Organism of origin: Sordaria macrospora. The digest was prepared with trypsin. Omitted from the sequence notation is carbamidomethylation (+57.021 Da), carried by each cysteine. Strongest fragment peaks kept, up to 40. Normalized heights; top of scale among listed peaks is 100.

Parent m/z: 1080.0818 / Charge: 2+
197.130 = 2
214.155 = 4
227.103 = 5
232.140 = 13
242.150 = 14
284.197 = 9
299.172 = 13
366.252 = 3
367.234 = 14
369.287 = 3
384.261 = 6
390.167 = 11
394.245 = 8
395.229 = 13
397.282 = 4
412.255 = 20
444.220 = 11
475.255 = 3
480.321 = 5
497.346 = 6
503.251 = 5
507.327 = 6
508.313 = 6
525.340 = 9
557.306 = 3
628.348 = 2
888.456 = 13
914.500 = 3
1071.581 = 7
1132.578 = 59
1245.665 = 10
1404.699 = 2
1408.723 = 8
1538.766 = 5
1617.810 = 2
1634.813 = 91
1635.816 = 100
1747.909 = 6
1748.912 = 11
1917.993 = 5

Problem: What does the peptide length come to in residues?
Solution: It has 19 residues.

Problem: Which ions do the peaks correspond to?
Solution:
mz,ion
1635.816,y14 iso1
1634.813,y14
1132.578,y10
412.255,b4
242.150,b2
888.456,y8
299.172,b3
395.229,b4-17
232.140,y2
444.220,y4
390.167,PEY internal
1748.912,y15 iso1
1245.665,y11
284.197,LGL internal
525.340,b5
1408.723,y12
394.245,b4-18
384.261,a4
497.346,a5
508.313,b5-17
1747.909,y15
507.327,b5-18
503.251,LPEY internal
227.103,PE internal
1917.993,y17
214.155,a2
397.282,LGLL internal
914.500,b8
557.306,y5
628.348,y6
1617.810,y14-17

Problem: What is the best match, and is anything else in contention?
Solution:
1) QLGLLPEYLPFPYALPDGR, very high

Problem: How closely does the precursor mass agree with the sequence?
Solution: The error is +1.3 ppm, given a calculated m/z of 1080.0804.

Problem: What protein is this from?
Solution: Carboxymethylenebutenolidase (SMACR_07279, A0A8S8ZN25), residues 404 to 422.